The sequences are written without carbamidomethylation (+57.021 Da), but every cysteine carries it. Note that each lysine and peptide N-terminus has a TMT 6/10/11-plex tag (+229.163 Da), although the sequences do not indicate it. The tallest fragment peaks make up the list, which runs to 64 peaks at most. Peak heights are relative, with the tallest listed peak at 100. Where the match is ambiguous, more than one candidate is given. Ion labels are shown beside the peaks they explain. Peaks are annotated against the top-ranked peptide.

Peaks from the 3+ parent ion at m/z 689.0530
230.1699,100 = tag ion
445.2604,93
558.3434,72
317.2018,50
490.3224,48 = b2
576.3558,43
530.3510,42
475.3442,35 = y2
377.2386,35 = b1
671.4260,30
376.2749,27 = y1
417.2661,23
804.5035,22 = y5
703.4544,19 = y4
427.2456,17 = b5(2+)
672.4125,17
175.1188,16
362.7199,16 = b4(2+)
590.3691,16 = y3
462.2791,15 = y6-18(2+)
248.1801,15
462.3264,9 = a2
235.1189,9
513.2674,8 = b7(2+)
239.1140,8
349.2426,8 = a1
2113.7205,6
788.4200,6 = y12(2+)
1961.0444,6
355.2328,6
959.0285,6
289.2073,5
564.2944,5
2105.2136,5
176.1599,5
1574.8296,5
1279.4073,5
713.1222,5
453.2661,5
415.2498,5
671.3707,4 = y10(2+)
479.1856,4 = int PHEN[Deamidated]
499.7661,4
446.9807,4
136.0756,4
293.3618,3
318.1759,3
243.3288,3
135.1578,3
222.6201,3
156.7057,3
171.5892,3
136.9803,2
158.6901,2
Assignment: FIPHEN[Deamidated]GVHTIDVK
Confidence in the match: very likely
Other contenders: none
Mods: deamidation on N6 | Elemental formula: C89[13C]8H151N21[15N]2O26 | Calculated mass: 2064.1410 Da | Precursor error: -1.8 ppm | Bond coverage: 10 of 13 | Protein match: Filamin-B (FLNB, O75369) | Protein positions: 2347-2360 | Organism: Homo sapiens | Precursor neutral mass: 2064.137 Da | Order not shown by the fragments: P3-H4, N6-G7, V8-H9

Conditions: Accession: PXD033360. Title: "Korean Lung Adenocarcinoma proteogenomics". Source species: Homo sapiens. Conditions of this sample: material: lung tissue; clinical group: never-smoker lung adenocarcinoma without EGFR or ALK alteration; extract: tryptic peptides, high-pH reversed-phase fraction, global proteome; fraction: 12. Proteins were subjected to digestion with trypsin. Run on Q Exactive, fragmented with HCD.